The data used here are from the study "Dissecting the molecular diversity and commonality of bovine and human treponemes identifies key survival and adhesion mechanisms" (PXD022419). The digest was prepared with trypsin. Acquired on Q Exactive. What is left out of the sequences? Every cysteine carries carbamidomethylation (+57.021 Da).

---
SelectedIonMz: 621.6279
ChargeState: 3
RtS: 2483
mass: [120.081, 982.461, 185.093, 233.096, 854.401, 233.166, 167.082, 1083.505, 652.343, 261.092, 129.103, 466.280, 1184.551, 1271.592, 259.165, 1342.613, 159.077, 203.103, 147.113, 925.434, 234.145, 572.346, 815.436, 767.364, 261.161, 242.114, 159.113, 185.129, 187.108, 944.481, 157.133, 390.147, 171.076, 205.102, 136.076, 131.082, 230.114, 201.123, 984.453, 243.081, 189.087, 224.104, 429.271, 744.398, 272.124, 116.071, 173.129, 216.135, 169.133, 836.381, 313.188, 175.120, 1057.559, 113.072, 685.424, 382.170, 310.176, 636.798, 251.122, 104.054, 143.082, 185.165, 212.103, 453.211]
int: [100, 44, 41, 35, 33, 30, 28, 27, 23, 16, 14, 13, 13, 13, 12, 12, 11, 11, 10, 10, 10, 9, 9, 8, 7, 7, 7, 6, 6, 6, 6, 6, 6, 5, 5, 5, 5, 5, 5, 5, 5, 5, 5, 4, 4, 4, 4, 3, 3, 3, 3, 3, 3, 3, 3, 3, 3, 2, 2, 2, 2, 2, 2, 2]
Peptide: EMFIASTTGASDADRYK (confidence 99%)
Chemical formula: C79H123N21O29S | Precursor mass error: +5.5 ppm | Matched intensity: 76% | Cleavages seen: 13 of 16 | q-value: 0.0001 | Source protein: Glycine reductase (HMPREF9195_01245, A0AA87NS86) | Location: 123-139 | Measured neutral mass: 1861.862 Da | Residues the ladder does not order: E1-M2, F3-I4, A13-D14
Explained peaks:
120.081: imm F
982.461: y9+
185.093: internal-TT-H2O
233.096: a2+
854.401: y7+
233.166: internal-FI-CO
1083.505: y10+
652.343: y5+
261.092: b2+
129.103: y1-H2O+
466.280: y3+
1184.551: y11+
1271.592: y12+
1342.613: y13+
159.077: internal-AS
203.103: internal-TT
147.113: y1+
925.434: y8+
767.364: y6+
261.161: internal-FI
185.129: internal-IA
157.133: internal-IA-CO
390.147: b3-H2O+
171.076: internal-ST-H2O
136.076: imm Y
131.082: internal-AS-CO
230.114: internal-TGA
243.081: b2-H2O+
189.087: internal-ST
836.381: y7-H2O+
310.176: y2+
104.054: imm M
212.103: internal-TGA-H2O